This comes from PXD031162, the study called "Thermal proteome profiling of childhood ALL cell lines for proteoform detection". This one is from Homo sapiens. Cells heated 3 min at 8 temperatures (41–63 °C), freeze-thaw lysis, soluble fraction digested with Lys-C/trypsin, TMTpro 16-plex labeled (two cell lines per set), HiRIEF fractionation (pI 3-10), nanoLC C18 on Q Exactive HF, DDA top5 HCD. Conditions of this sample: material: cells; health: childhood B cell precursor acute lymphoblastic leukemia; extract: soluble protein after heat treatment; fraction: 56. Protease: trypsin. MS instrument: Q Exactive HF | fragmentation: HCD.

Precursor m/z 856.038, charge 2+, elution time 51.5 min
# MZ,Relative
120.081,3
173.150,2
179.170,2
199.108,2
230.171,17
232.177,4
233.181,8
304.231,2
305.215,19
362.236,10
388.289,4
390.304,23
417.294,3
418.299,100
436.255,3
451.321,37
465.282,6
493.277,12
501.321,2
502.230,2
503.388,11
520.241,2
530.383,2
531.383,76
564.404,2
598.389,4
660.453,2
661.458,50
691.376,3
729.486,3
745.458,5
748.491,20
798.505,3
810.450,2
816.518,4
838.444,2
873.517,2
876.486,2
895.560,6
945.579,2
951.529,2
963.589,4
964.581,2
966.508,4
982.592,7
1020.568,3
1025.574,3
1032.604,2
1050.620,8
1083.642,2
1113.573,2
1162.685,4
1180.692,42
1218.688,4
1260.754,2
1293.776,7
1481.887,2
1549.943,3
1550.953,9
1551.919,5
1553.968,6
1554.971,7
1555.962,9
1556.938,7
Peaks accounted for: 451.32 -> y1, 564.40 -> y2, 661.46 -> y3, 748.49 -> y4, 895.56 -> y5, 982.59 -> y6, 1083.64 -> y7, 1180.69 -> y8, 1293.78 -> y9, 418.30 -> b1, 531.38 -> b2, 729.49 -> b4, 816.52 -> b5, 963.59 -> b6, 1050.62 -> b7, 1260.75 -> b9, 964.58 -> y6-H2O, 1162.69 -> y8-H2O, 798.51 -> b5-H2O, 945.58 -> b6-H2O, 1032.60 -> b7-H2O, 390.30 -> a1, 503.39 -> a2, 199.11 -> int. PT, 520.24 -> int. PTSFS, 120.08 -> immonium F, 305.22 -> tag ion
Possible sequences:
1. [TMTpro]-LIPTSFSPLK[TMTpro] (near certain, 99%)
Modified residues: a TMTpro tag on the N-terminus and a TMTpro tag on K10 | Calculated mass: 1710.0577 Da | Matched intensity: 73% | Backbone bonds with an ion: 9 of 9 | Organism: Homo sapiens | Cleavage: one end was not made by the enzyme